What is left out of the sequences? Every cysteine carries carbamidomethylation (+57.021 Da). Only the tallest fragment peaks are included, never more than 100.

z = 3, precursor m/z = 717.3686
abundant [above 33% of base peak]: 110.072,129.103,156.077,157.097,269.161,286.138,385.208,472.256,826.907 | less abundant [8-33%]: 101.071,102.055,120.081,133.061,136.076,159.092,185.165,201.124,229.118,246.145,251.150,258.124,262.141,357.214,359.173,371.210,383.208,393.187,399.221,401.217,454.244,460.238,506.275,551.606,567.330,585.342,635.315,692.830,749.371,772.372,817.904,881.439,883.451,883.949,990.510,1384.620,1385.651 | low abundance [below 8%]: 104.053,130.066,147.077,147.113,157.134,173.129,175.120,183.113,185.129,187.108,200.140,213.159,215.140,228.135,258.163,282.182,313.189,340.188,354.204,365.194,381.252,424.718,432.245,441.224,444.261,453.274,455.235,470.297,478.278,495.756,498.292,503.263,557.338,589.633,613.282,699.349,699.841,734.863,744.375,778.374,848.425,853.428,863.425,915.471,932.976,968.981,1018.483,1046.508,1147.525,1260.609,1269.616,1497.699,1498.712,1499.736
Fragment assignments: 156.08: y1 | 269.16: y2 | 881.44: y8 | 441.22: y8++ | 1018.48: y9 | 1147.53: y10 | 1260.61: y11 | 699.35: y12++ | 734.86: y13++ | 778.37: y14++ | 826.91: y15++ | 883.45: y16++ | 932.98: y17++ | 157.10: b2 | 286.14: b3 | 385.21: b4 | 498.29: b5 | 848.43: b16++ | 883.95: b17++ | 251.15: y2-H2O | 863.43: y8-H2O | 817.90: y15-H2O++ | 129.10: a2 | 357.21: a4 | 470.30: a5 | 157.13: int(LA-CO) | 173.13: int(SL-CO) | 183.11: int(SL-H2O) | 185.13: int(LA) | 185.17: int(VL-CO) | 201.12: int(SL) | 213.16: int(VL) | 229.12: int(VE) | 393.19: int(PSAH) | 506.28: int(PSAHI) | 613.28: int(PESLAD) | 635.32: int(PSAHIE) | 102.06: immonium E | 110.07: immonium H
Ranking: {"GVEVLPSAHIEHPESLADLH": "almost certain, 99%"}
Precursor mass error: +1.7 ppm; Share of listed intensity explained: 59%; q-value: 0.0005; Cleavage: one end was not made by the enzyme

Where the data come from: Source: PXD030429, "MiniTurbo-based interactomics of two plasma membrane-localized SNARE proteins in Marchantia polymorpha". Origin (species): Marchantia polymorpha. Digestion: trypsin. The peptide ions were fragmented by HCD; the mass spectrometer was Q Exactive.